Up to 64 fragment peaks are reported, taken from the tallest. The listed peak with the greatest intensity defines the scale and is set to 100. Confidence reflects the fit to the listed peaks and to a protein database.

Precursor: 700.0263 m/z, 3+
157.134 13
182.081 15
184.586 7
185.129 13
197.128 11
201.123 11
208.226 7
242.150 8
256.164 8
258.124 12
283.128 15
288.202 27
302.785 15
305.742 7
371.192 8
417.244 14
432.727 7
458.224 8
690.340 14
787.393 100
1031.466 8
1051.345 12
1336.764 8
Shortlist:
1. ALSDALAALQIEDPSADELR (confidence 90%)
Formula: C89H148N24O34 | Calculated monoisotopic mass: 2097.0590 Da | Mass error: -0.9 ppm | Matched intensity: 70% | Cleavages seen: 7 of 19 | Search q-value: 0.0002 | Neutral mass: 2097.057 Da
Interpreted peaks:
ion	m/z
y7	787.39
y2	288.20
y3	417.24
y6	690.34
b2	185.13
a2	157.13
y4-17^2+	258.12
internal LS	201.12
y9	1031.47
b5	458.22
internal ALA	256.16
internal QIE	371.19
internal LQ	242.15

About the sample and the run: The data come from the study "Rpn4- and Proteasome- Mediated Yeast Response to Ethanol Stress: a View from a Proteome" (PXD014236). This sample is of Saccharomyces cerevisiae origin. Sample conditions: medium: YPD. Proteins were subjected to digestion with trypsin. MS used: Q Exactive HF.